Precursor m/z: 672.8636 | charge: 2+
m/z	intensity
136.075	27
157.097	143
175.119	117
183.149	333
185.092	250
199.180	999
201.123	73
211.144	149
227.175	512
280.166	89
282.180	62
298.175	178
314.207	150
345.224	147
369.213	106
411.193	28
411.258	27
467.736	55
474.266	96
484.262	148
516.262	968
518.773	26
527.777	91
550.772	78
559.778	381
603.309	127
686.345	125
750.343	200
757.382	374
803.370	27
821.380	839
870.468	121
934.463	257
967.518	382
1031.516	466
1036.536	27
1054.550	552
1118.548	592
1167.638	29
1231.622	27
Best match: LISPIAM[+15.9949]EEGLR, 0.99
PTMs: oxidation on M7
Elemental formula: C58H101N15O19S
Matched intensity: 99%
Cleavages seen: 10 of 11
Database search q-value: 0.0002
Residues the ladder does not order: G10-L11
Fragment ions: 175.119 (y1 +R), 345.224 (y3 +GL), 474.266 (y4 +E), 603.309 (y5 +E), 750.343 (y6 +M[+15.9949]), 821.380 (y7 +A), 411.193 (y7++), 934.463 (y8 +I), 467.736 (y8++), 1031.516 (y9 +P), 516.262 (y9++), 1118.548 (y10 +S), 559.778 (y10++), 1231.622 (y11 +I), 227.175 (b2 +LI), 314.207 (b3 +S), 411.258 (b4 +P), 686.345 (y6-CH4SO), 757.382 (y7-CH4SO), 803.370 (y7-H2O), 870.468 (y8-CH4SO), 967.518 (y9-CH4SO), 484.262 (y9-CH4SO++), 1054.550 (y10-CH4SO), 527.777 (y10-CH4SO++), 550.772 (y10-H2O++), 1167.638 (y11-CH4SO), 199.180 (a2), 157.097 (internal SP-CO), 183.149 (internal PI-CO), 185.092 (internal SP), 201.123 (internal IS), 211.144 (internal PI), 280.166 (internal ISP-H2O), 282.180 (internal PIA), 298.175 (internal ISP), 369.213 (internal SPIA)

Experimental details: Digestion of the proteins employed trypsin. Acquisition instrument: Q Exactive HF.